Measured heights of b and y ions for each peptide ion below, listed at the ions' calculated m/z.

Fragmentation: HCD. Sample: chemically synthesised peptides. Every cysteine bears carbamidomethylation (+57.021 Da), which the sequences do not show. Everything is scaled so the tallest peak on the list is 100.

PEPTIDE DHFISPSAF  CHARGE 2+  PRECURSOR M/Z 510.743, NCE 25
166.086	100	y1+
237.123	24	y2+
253.093	8	b2+
324.155	1	y3+
392.685	3	b7++
400.162	17	b3+
421.208	10	y4+
428.203	3	b8++
508.240	6	y5+
513.246	23	b4+
600.278	36	b5+
697.330	3	b6+
784.362	31	b7+
855.400	51	b8+

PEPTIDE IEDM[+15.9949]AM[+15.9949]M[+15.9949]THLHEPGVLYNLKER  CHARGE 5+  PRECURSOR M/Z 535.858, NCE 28
175.119	7	y1+
243.134	46	b2+
273.174	2	y4++
304.162	6	y2+
330.195	4	y5++
358.161	5	b3+
396.896	77	y10+++
411.727	13	y6++
432.257	15	y3+
453.523	3	b11+++
468.269	20	y7++
485.597	3	y12+++
496.537	11	b12+++
505.196	2	b4+
517.803	5	y8++
545.341	9	y4+
546.314	21	y9++
568.978	7	y14+++
576.233	3	b5+
594.840	100	y10++
602.660	10	y15+++
651.672	14	y16+++
659.383	19	y5+
700.684	14	y17+++
724.363	38	y18+++
727.891	4	y12++
744.302	8	b12++
773.375	3	y19+++
784.433	3	y13++
822.447	12	y6+
870.873	2	b15++
935.531	7	y7+
1188.674	2	y10+

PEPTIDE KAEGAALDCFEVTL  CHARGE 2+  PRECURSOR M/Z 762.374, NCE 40
132.102	26	y1+
200.139	7	b2+
233.150	100	y2+
321.184	3	b7++
329.182	13	b3+
332.218	2	y3+
378.698	7	b8++
386.203	4	b4+
457.241	22	b5+
458.713	2	b9++
528.278	43	b6+
641.362	34	b7+
756.389	35	b8+
916.419	30	b9+
1063.488	11	b10+
1192.530	11	b11+

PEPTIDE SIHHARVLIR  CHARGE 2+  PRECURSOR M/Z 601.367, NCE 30
175.119	100	y1+
338.182	31	b3+
432.780	11	y7++
457.770	19	b8++
501.309	26	y8++
514.312	13	b9++
546.278	8	b5+
1027.616	48	b9+

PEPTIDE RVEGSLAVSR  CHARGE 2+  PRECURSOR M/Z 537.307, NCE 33
175.119	100	y1+
256.177	7	b2+
262.151	11	y2+
357.201	6	b7++
385.219	27	b3+
432.257	6	y4+
450.251	7	b9++
459.256	6	y9++
642.357	26	b6+
689.394	42	y7+
713.394	55	b7+
812.462	50	b8+
818.437	35	y8+
917.505	44	y9+

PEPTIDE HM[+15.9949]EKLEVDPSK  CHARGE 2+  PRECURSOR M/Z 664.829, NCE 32
147.113	29	y1+
234.145	15	y2+
285.102	17	b2+
331.198	100	y3+
414.144	6	b3+
446.225	9	y4+
499.734	3	b8++
545.293	6	y5+
596.300	11	y10++
655.323	10	b5+
674.336	4	y6+
784.366	5	b6+
787.420	8	y7+
883.434	4	b7+
915.515	4	y8+
998.461	35	b8+
1044.557	14	y9+

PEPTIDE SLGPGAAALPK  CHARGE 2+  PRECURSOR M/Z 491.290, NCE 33
147.113	19	y1+
201.123	51	b2+
244.166	49	y2+
258.145	15	b3+
357.250	8	y3+
362.721	100	y8++
391.232	44	y9++
412.219	2	b5+
428.287	6	y4+
483.256	2	b6+
499.324	20	y5+
570.361	8	y6+
625.330	2	b8+
627.382	43	y7+
724.435	23	y8+
781.457	67	y9+